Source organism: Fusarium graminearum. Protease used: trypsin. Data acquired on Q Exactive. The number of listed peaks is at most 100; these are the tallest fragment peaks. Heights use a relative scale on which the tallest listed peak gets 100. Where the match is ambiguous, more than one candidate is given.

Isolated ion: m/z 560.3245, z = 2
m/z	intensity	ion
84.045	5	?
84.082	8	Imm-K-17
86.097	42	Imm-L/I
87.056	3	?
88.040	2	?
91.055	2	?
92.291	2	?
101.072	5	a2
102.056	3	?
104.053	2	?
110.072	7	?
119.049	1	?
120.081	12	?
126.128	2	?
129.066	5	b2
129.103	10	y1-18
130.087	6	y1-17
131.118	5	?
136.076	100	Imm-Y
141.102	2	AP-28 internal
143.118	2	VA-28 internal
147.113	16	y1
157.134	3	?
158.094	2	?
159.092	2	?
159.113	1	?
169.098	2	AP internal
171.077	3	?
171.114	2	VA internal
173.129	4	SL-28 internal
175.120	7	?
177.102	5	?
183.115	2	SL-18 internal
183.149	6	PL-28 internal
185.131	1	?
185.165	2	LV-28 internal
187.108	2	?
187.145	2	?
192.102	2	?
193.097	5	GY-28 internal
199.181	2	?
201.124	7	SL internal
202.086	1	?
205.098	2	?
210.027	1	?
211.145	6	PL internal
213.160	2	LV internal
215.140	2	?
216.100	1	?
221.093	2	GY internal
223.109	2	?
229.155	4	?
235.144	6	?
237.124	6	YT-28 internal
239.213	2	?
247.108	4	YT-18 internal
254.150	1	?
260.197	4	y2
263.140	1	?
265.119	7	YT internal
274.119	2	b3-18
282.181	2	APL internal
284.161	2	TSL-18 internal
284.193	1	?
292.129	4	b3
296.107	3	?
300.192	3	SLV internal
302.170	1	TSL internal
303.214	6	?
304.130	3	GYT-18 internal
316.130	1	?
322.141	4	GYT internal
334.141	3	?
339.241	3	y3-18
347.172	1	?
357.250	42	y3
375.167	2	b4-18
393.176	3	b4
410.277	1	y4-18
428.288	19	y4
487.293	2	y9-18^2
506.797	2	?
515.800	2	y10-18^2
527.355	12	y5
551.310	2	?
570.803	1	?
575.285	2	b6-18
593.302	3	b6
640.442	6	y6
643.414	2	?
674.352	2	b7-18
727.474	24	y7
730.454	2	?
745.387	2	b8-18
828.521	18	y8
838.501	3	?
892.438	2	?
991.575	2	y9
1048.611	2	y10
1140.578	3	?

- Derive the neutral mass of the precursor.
  A neutral mass of 1118.634 Da follows from (m/z − 1.00728) × 2.

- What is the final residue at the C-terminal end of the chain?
  K (lysine).

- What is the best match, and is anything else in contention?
  * AGYTSLVAPLK [near certain, 99%]

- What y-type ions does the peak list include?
  y1, y2, y3, y4, y5, y6, y7, y8, y9 and y10.